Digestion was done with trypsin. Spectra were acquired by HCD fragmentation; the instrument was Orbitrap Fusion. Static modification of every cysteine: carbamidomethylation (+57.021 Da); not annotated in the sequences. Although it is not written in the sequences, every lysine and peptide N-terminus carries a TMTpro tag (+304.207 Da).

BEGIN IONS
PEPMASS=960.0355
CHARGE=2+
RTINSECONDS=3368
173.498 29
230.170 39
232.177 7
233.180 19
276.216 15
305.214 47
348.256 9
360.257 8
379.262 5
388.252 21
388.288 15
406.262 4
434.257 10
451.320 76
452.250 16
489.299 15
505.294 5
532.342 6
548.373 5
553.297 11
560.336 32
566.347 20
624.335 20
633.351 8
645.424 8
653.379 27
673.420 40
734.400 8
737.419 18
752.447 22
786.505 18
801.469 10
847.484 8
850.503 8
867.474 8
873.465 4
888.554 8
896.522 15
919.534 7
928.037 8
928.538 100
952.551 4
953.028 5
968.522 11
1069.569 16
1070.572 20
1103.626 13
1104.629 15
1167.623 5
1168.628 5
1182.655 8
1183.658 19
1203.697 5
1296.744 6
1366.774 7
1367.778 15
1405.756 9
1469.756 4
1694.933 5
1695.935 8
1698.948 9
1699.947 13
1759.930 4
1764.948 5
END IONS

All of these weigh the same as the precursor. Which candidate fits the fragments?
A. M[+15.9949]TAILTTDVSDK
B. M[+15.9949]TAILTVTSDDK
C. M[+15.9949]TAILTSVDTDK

A fits best.

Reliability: very strong
Peak annotations: 451.320: y1, 566.347: y2, 653.379: y3, 752.447: y4, 867.474: y5, 968.522: y6, 1069.569: y7, 1182.655: y8, 1366.774: y10, 452.250: b1, 553.297: b2, 624.335: b3, 737.419: b4, 850.503: b5, 1167.623: b8, 489.299: b2-CH4SO, 560.336: b3-CH4SO, 673.420: b4-CH4SO, 786.505: b5-CH4SO, 1103.626: b8-CH4SO, 928.037: p-CH4SO^2+, 305.214: whole tag, 1070.572: y7 M+1, 1104.629: b8-CH4SO M+1, 1168.628: b8 M+1